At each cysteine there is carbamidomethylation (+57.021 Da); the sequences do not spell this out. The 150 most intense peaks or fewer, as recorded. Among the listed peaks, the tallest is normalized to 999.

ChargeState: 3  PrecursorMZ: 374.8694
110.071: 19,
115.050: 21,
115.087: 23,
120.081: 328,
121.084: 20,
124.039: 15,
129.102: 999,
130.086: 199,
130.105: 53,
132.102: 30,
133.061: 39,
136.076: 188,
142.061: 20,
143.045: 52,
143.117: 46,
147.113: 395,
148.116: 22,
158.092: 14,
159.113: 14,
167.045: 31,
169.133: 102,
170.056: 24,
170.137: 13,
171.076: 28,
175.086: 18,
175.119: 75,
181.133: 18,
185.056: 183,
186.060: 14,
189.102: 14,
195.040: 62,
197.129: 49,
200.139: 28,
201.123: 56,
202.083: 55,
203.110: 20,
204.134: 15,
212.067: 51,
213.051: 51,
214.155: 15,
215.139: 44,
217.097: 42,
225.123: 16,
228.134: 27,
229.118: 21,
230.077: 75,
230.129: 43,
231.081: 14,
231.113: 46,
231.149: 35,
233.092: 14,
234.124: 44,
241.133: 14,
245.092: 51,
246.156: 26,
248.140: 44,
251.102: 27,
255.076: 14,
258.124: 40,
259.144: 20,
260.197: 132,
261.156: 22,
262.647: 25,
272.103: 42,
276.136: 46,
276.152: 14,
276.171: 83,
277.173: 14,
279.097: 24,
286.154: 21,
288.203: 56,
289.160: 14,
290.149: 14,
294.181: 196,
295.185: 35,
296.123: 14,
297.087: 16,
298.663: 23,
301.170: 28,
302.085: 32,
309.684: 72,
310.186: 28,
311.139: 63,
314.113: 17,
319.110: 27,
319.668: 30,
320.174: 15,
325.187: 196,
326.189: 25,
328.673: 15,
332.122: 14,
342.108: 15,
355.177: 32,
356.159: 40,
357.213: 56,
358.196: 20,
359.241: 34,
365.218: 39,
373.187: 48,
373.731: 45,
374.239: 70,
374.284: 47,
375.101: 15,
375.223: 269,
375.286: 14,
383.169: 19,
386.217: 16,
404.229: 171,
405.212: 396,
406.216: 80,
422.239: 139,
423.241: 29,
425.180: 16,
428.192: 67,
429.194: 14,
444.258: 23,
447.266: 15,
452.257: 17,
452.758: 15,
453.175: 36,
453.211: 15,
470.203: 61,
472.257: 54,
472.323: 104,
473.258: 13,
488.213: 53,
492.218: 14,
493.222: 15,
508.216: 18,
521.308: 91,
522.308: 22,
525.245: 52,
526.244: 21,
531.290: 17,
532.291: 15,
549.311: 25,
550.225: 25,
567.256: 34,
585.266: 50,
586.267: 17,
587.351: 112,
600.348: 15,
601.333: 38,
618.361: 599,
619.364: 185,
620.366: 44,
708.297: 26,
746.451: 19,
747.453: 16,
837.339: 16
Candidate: DNFKPVQFK (confidence 0.99)
PTMs: none | Chemical formula: C53H79N13O14 | Mass error: -0.5 ppm | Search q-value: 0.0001 | Species: Dehalobacter restrictus
Labelled peaks: 129.102 is y1-H2O, 618.361 is y5, 405.212 is y3-NH3, 147.113 is y1, 120.081 is imm F, 130.086 is y1-NH3, 294.181 is y2, 325.187 is internal PVQ, 619.364 is y5 13C, 404.229 is y3-H2O, 422.239 is y3, 521.308 is y4, 276.171 is y2-H2O, 406.216 is y3-NH3 13C, 230.077 is b2, 309.684 is y5^2, 202.083 is a2, 472.257 is internal PVQF, 488.213 is b4-NH3, 130.105 is y1-H2O 13C, 213.051 is b2-NH3, 212.067 is b2-H2O, 585.266 is b5-NH3, 620.366 is y5 13C2, 365.218 is y6-NH3^2, 601.333 is y5-NH3, 295.185 is y2 13C, 423.241 is y3 13C, 310.186 is y5^2 13C, 301.170 is y5-NH3^2, 326.189 is internal PVQ 13C, 261.156 is y4^2, 148.116 is y1 13C, 522.308 is y4 13C, 121.084 is imm F 13C, 203.110 is y3-NH3^2, 746.451 is y6, 586.267 is b5-NH3 13C, 747.453 is y6 13C, 447.266 is y7^2, 277.173 is y2-H2O 13C, 231.081 is b2 13C, 473.258 is internal PVQF 13C

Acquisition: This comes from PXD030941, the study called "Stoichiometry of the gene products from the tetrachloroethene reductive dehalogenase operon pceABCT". Sample organism: Dehalobacter restrictus. Proteins were proteolysed with trypsin. Precursors were fragmented using HCD; instrument: Orbitrap Exploris 480.